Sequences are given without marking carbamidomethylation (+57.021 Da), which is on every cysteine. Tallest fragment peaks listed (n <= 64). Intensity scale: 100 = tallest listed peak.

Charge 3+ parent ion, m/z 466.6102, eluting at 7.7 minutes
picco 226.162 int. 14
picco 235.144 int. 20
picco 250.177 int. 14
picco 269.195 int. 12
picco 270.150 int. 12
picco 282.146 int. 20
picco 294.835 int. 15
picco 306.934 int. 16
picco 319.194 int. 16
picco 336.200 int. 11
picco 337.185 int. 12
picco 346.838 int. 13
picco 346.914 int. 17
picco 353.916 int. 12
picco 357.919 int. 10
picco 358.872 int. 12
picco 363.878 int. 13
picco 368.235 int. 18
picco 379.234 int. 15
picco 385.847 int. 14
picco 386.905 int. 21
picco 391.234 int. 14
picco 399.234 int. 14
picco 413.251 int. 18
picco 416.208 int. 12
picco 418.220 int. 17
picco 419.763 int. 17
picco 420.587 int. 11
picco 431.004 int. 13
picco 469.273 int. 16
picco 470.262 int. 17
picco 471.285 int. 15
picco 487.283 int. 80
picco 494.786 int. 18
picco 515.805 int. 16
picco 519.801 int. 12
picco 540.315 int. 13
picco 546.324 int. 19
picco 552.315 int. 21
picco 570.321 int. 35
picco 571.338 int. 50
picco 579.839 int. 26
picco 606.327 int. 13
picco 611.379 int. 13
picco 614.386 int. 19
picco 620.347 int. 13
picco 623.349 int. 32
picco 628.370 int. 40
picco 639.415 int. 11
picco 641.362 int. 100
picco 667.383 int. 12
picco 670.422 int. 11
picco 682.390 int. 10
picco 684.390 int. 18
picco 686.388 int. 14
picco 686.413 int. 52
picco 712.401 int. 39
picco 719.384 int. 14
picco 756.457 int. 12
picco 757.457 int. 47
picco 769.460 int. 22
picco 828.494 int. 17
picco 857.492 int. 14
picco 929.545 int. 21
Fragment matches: y3 (319.19), y5 (487.28), y7 (686.41), y8 (757.46), y8++ (379.23), y9 (828.49), y10 (929.55), y11++ (515.81), y12++ (579.84), y13++ (628.37), b4 (368.24), b5 (469.27), b5++ (235.14), b6 (570.32), b7 (641.36), b8 (712.40), b12++ (540.32), y5-NH3 (470.26), y12-NH3++ (571.34), b6-H2O (552.32), b7-H2O (623.35)
Candidates:
1. AAPKTTAAAKPAATK 0.99
Modifications: none
Formula: C61H108N18O19
Monoisotopic mass: 1396.8038 Da
Matched intensity: 53%
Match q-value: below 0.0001
From protein: ATP synthase subunit beta (atpD, Q57B88)
Position in protein: 26-40
Taxon: Brucella abortus
Observed mass: 1396.809 Da
Residues whose order the peaks leave open: A9-K10, P11-A12, A13-K15

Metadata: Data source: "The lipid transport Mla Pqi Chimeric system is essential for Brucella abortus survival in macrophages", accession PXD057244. The sample comes from Brucella abortus. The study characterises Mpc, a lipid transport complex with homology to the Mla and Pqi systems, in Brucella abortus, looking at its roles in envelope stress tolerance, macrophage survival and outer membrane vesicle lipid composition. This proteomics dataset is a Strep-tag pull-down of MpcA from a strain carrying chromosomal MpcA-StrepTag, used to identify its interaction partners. The sample: material: cell lysate; extract: Strep-tag affinity pull-down of MpcA (MagStrep XT beads). Proteins were proteolysed with trypsin. Acquisition was done on timsTOF Pro.